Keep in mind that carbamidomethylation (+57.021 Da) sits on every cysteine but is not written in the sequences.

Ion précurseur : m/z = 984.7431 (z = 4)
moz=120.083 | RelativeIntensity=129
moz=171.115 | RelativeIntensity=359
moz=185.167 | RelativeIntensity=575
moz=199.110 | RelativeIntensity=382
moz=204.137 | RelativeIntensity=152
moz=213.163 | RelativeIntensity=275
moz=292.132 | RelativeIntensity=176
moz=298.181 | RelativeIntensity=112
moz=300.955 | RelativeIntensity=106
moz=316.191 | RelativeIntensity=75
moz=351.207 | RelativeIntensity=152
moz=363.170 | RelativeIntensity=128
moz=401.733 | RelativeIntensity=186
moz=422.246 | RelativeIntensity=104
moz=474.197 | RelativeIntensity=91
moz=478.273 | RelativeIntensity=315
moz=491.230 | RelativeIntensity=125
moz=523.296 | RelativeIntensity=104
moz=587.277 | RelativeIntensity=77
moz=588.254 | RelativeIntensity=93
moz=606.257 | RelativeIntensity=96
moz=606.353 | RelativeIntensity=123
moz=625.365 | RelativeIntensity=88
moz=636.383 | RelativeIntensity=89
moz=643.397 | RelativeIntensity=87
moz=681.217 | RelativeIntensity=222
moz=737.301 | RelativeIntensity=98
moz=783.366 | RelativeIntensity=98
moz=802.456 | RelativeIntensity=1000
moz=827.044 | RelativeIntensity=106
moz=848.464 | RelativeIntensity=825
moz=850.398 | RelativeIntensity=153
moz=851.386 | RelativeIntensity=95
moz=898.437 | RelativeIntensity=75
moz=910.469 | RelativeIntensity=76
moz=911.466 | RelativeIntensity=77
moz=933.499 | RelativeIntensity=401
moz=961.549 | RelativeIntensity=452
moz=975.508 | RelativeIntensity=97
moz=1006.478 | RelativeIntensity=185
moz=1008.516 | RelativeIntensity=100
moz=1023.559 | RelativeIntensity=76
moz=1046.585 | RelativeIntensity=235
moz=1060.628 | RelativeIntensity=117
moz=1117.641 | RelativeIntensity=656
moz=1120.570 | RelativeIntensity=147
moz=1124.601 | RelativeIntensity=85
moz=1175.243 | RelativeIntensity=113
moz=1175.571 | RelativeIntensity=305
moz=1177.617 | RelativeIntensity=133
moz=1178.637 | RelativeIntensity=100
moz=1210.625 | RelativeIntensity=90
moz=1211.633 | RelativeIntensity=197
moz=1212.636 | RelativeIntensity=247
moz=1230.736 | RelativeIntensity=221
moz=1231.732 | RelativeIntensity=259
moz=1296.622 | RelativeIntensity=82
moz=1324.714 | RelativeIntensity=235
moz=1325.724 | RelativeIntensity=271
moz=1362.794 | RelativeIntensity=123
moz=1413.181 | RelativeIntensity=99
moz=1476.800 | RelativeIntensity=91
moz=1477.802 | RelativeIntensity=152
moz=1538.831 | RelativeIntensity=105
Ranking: {"VLPVPM(+15.99)M(+15.99)NIINGGSHADNSIDFQEFMIMPVGAPSFK": "55%"}
Neutral mass: 3934.943 Da
What each peak is: 802.46 -> y8, 185.17 -> a2, 933.50 -> y9, 478.27 -> y4, 213.16 -> b2, 1046.59 -> y10, 401.73 -> y8^2, 1177.62 -> y11, 120.08 -> imm F
Likely co-fragmented peptide: YGAAQDMLGVIPDLTAFGK, charge 2, m/z 984.01; its peaks: 204.14 -> y2, 292.13 -> b3, 351.21 -> y3, 363.17 -> b4, 422.25 -> y4, 491.23 -> b5, 523.30 -> y5, 606.26 -> b6, 636.38 -> y6, 737.30 -> b7, 848.46 -> y8, 961.55 -> y9, 1006.48 -> b10, 1117.64 -> y11, 1476.80 -> y14

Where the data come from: Sample details: material: bacterial cells; medium: meat simulation medium; time: exponential growth phase. Proteolysis was carried out with trypsin. The peptide ions were fragmented by HCD; the mass spectrometer was Q Exactive HF-X.